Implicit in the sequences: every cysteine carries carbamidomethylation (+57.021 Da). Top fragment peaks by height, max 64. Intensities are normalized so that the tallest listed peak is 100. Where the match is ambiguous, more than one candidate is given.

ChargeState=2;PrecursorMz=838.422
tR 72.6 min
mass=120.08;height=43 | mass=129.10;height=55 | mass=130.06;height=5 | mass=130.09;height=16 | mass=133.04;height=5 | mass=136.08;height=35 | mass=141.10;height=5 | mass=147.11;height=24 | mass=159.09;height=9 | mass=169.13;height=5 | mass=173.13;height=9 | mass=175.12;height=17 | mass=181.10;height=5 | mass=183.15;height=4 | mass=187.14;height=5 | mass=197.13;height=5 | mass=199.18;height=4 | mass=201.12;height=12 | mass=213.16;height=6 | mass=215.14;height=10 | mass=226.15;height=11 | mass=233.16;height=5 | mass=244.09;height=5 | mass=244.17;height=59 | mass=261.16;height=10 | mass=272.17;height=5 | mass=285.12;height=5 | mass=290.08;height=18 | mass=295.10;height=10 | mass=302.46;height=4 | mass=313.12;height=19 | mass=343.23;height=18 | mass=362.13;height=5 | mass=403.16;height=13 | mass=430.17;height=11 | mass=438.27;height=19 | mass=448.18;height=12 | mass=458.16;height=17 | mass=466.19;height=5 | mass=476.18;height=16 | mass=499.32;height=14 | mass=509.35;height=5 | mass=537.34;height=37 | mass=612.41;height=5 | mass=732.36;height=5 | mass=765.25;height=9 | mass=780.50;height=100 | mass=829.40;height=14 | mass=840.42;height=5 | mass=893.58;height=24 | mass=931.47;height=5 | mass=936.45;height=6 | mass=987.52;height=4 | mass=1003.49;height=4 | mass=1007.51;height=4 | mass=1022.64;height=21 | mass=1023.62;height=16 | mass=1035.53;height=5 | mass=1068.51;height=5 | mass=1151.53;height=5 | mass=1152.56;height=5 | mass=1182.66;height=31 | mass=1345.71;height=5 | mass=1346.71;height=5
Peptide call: EGGSYCELPALGVVPK
Match probability: 99%
Modified residues: only the fixed ones
Formula: C74H118N18O24S
Theoretical neutral mass: 1674.8287 Da
Share of listed intensity explained: 66%
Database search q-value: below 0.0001
Neutral mass: 1674.829 Da
Order taken from the database: E1-G3, P9-A10, G12-V13
Matched peaks:
mass=120.08;height=43 "?" | mass=129.10;height=55 "y1-18" | mass=130.06;height=5 "?" | mass=130.09;height=16 "y1-17" | mass=133.04;height=5 "imm(C(cam))" | mass=136.08;height=35 "imm(Y)" | mass=141.10;height=5 "?" | mass=147.11;height=24 "y1" | mass=159.09;height=9 "?" | mass=169.13;height=5 "int. VP-28" | mass=173.13;height=9 "?" | mass=175.12;height=17 "?" | mass=181.10;height=5 "?" | mass=183.15;height=4 "?" | mass=187.14;height=5 "?" | mass=197.13;height=5 "int. VP" | mass=199.18;height=4 "?" | mass=201.12;height=12 "?" | mass=213.16;height=6 "?" | mass=215.14;height=10 "?" | mass=226.15;height=11 "y2-18" | mass=233.16;height=5 "?" | mass=244.09;height=5 "b3" | mass=244.17;height=59 "y2" | mass=261.16;height=10 "?" | mass=272.17;height=5 "?" | mass=285.12;height=5 "?" | mass=290.08;height=18 "int. CE" | mass=295.10;height=10 "?" | mass=302.46;height=4 "?" | mass=313.12;height=19 "b4-18" | mass=343.23;height=18 "y3" | mass=362.13;height=5 "?" | mass=403.16;height=13 "int. CEL" | mass=430.17;height=11 "?" | mass=438.27;height=19 "int. PALGV" | mass=448.18;height=12 "?" | mass=458.16;height=17 "?" | mass=466.19;height=5 "?" | mass=476.18;height=16 "b5-18" | mass=499.32;height=14 "y5" | mass=509.35;height=5 "?" | mass=537.34;height=37 "int. PALGVV" | mass=612.41;height=5 "y6" | mass=732.36;height=5 "?" | mass=765.25;height=9 "b7-18" | mass=780.50;height=100 "y8" | mass=829.40;height=14 "prec-18^2" | mass=840.42;height=5 "?" | mass=893.58;height=24 "y9" | mass=931.47;height=5 "?" | mass=936.45;height=6 "?" | mass=987.52;height=4 "?" | mass=1003.49;height=4 "?" | mass=1007.51;height=4 "?" | mass=1022.64;height=21 "y10" | mass=1023.62;height=16 "?" | mass=1035.53;height=5 "?" | mass=1068.51;height=5 "?" | mass=1151.53;height=5 "?" | mass=1152.56;height=5 "?" | mass=1182.66;height=31 "y11" | mass=1345.71;height=5 "y12" | mass=1346.71;height=5 "y12 isotope"

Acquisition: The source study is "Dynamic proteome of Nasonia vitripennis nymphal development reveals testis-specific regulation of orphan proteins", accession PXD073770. In terms of species, the sample is from Nasonia vitripennis. Digest: trypsin. Mass spectrometer: Q Exactive HF.